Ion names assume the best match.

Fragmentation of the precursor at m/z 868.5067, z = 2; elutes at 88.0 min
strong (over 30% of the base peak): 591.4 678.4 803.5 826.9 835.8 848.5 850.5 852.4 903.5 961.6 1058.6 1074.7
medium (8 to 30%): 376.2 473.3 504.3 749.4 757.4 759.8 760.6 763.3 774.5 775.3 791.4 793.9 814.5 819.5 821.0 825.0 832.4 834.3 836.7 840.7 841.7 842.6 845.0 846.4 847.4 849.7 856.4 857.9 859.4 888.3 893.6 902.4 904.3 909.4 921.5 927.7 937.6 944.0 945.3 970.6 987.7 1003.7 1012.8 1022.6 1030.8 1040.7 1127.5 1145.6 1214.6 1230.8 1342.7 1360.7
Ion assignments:
y6	848.5
y4	678.4
y3	591.4
y8	1074.7
y7	961.6
b11	1058.6
y2	504.3
parent-18^2	859.4
y1	376.2
y5	791.4
b12	1145.6
b11-18	1040.7
b14	1360.7
b13-18	1214.6
b8	775.3
b8-18	757.4
b12-18	1127.5
b14-18	1342.7
y6+i	849.7
y10	1230.8
Putative peptide: TTTTTGVLLGISSQK[+229.1629]
Probability: 0.99
Modified residues: a TMT 6/10/11-plex tag on K15; Precursor error: +3.4 ppm; Source protein: Laminin subunit alpha-2 (LAMA2, P24043); Position in protein: 2970-2984; Taxon: Homo sapiens; Observed mass: 1734.999 Da; Residues whose order the peaks leave open: G6-V7

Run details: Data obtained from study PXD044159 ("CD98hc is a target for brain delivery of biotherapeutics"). Sampled organism(s): Homo sapiens. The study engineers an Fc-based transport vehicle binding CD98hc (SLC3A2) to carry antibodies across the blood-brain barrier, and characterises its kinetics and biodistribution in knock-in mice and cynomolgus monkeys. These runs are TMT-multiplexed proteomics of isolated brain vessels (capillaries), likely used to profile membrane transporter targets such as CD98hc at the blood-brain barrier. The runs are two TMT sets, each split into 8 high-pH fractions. Proteins were digested with trypsin. Instrument used: Orbitrap Fusion. Fragmentation used: CID. Fragment tolerance: 0.5 m/z.